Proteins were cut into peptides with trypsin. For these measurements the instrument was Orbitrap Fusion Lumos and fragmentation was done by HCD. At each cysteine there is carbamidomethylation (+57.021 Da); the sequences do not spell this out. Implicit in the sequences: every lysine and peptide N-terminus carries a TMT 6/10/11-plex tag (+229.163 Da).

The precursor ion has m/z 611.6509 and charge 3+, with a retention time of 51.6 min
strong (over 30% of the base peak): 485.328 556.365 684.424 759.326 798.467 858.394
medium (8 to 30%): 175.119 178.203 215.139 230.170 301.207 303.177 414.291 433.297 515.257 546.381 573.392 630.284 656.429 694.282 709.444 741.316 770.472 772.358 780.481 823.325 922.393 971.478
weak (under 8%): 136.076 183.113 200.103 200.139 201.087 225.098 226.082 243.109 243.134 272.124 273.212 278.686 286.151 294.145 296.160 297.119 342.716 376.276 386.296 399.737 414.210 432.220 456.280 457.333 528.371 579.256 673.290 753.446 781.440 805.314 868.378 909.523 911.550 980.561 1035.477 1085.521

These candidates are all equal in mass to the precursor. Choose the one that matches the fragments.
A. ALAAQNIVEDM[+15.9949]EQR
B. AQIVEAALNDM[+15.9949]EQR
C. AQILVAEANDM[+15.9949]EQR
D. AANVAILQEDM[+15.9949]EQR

Choice A (ALAAQNIVEDM[+15.9949]EQR). Ion types: b and y; matched: 15 for A, 7 for B, 6 for C and 7 for D.

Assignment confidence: near certain
Ion assignments:
  485.328 b3
  556.365 b4
  798.467 b6
  858.394 y7-CH4SO
  684.424 b5
  759.326 y6-CH4SO
  414.291 b2
  922.393 y7
  515.257 y4-CH4SO
  823.325 y6
  630.284 y10-H2O++
  303.177 y2
  301.207 b1
  770.472 a6
  230.170 tag ion
  175.119 y1
  694.282 y5
  971.478 y8-CH4SO
  656.429 a5
  1085.521 y9-CH4SO
  579.256 y4
  528.371 a4
  781.440 b6-NH3
  911.550 b7
  286.151 y2-NH3
  805.314 y6-H2O
  432.220 y3
  457.333 a3
  200.103 internal AQ
  386.296 a2
  243.109 internal QN
  414.210 y3-H2O
  273.212 a1
  1035.477 y8